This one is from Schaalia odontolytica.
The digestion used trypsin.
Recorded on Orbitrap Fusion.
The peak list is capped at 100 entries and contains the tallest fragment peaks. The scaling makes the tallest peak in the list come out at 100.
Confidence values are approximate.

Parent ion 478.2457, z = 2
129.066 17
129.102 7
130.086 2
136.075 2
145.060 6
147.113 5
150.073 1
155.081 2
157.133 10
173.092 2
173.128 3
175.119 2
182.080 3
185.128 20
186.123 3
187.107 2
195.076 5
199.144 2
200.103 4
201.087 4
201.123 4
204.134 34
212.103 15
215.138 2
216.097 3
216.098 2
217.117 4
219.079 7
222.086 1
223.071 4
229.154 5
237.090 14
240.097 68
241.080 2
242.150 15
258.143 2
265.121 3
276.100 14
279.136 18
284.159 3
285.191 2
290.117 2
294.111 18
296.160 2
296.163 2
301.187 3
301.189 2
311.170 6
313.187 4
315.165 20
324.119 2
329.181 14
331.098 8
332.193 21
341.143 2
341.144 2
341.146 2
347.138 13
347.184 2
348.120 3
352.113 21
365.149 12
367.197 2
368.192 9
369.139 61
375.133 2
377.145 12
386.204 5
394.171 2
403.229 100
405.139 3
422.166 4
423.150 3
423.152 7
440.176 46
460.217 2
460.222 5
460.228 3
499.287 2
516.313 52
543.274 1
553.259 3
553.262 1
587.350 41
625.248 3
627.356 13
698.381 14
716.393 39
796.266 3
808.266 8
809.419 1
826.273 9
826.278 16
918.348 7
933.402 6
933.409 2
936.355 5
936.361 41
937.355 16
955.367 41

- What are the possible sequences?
  1. [-17.0265]-QQEALAQGK, 0.99

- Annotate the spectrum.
  129.10 is y1-H2O; 130.09 is y1-NH3; 147.11 is y1; 157.13 is internal AL-CO; 173.09 is internal EA-CO; 185.13 is internal AL; 186.12 is y2-H2O; 187.11 is y2-NH3; 200.10 is internal AQ; 201.09 is internal EA; 204.13 is y2; 212.10 is a2; 222.09 is b2-H2O; 223.07 is b2-NH3; 240.10 is b2; 313.19 is internal LAQ; 315.17 is y3-NH3; 332.19 is y3; 341.15 is a3; 352.11 is b3-NH3; 369.14 is b3; 386.20 is y4-NH3; 403.23 is y4; 422.17 is b4-H2O; 423.15 is b4-NH3; 440.18 is b4; 499.29 is y5-NH3; 516.31 is y5; 553.26 is b5; 587.35 is y6; 698.38 is y7-H2O; 716.39 is y7